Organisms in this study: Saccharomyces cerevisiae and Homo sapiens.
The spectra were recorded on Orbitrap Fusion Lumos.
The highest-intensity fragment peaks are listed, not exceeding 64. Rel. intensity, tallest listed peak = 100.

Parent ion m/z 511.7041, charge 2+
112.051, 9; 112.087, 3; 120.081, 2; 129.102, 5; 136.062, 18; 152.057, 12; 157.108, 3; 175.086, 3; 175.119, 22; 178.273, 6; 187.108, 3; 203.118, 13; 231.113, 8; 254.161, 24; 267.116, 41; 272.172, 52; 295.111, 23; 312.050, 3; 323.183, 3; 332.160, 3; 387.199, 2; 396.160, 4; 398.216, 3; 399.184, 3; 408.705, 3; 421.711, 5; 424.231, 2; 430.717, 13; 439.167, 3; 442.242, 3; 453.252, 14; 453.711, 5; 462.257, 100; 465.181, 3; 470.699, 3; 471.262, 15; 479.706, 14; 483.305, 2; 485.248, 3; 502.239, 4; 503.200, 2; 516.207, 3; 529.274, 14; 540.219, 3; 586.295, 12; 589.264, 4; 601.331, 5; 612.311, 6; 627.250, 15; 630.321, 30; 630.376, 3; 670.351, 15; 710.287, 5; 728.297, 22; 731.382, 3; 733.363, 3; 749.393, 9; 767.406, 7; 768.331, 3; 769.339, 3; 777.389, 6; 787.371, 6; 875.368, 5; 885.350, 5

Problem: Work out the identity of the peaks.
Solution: y2+ at 272.172, a2+ at 267.116, y6-H3PO4+ at 630.321, y2-H2O+ at 254.161, b2+ at 295.111, y1+ at 175.119, y6+ at 728.297, y5+ at 627.250, precursor-CH4SO++ at 479.706, y5-H3PO4+ at 529.274, b2-CH4SO+ at 231.113, y7-H3PO4+ at 777.389, y7+ at 875.368, y6-H2O+ at 710.287, b3+ at 396.160, y4-H3PO4+ at 442.242, b4-H2O+ at 465.181, imm. R-NH3 at 112.087, y3+ at 439.167, y1-H2O+ at 157.108, y4+ at 540.219, b3-CH4SO+ at 332.160, imm. F at 120.081

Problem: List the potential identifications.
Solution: M[Oxidation]FTSTS[Phospho]PR (0.98)